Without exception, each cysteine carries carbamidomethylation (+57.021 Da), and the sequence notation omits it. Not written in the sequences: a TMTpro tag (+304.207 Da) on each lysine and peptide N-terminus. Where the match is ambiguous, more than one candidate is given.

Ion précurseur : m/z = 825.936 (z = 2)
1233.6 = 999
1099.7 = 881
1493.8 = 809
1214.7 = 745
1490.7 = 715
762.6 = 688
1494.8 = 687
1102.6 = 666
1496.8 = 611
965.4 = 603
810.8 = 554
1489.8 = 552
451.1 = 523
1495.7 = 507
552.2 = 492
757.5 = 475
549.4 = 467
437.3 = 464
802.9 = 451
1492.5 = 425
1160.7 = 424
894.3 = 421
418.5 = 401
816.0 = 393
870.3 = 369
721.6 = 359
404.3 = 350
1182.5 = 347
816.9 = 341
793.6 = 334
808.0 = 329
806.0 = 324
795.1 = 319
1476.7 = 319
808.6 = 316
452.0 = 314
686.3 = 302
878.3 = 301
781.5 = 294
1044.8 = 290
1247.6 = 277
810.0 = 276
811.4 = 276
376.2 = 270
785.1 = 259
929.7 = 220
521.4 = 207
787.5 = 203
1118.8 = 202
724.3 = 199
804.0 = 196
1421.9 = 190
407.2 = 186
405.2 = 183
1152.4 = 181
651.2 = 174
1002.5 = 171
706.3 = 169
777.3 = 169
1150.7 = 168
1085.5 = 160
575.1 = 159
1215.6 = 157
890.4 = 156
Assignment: LMHAIGGDDYVR
Confidence: secure, 99%
Competing matches: none
Chemical formula: C66[13C]7H116N18[15N]2O21S; Calculated monoisotopic mass: 1649.8520 Da; Intensity explained: 35%; Source protein: Prenylcysteine oxidase 1 (Pcyox1, Q9CQF9); Species: Mus musculus; Measured neutral mass: 1649.857 Da; Stretches of unproven order: G7-D8, Y10-V11
Interpreted peaks: 418.5 -> b_1; 437.3 -> y_3; 521.4 -> a_2; 549.4 -> b_2; 552.2 -> y_4 or y_10++; 686.3 -> b_3; 706.3 -> y_6-H2O; 724.3 -> y_6; 757.5 -> b_4; 781.5 -> y_7; 894.3 -> y_8; 965.4 -> y_9; 1085.5 -> y_10-NH3; 1099.7 -> b_8; 1102.6 -> y_10; 1214.7 -> b_9; 1215.6 -> b_9 isotope; 1233.6 -> y_11; 1476.7 -> b_11

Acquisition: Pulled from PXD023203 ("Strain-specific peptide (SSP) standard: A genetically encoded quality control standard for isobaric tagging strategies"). Sample source (organism): Mus musculus. Experimental condition: material: liver; mixed channels: liver from 8 mouse strains (129S1/SvImJ, A/J, C57BL/6J, CAST/EiJ, NOD/ShiLtJ, NZO/HlLtJ, PWK/PhJ, WSB/EiJ). Enzyme: trypsin. Tandem mass spectra were obtained on Orbitrap Eclipse by means of CID fragmentation. The fragment scans are low resolution (about ±0.5 m/z).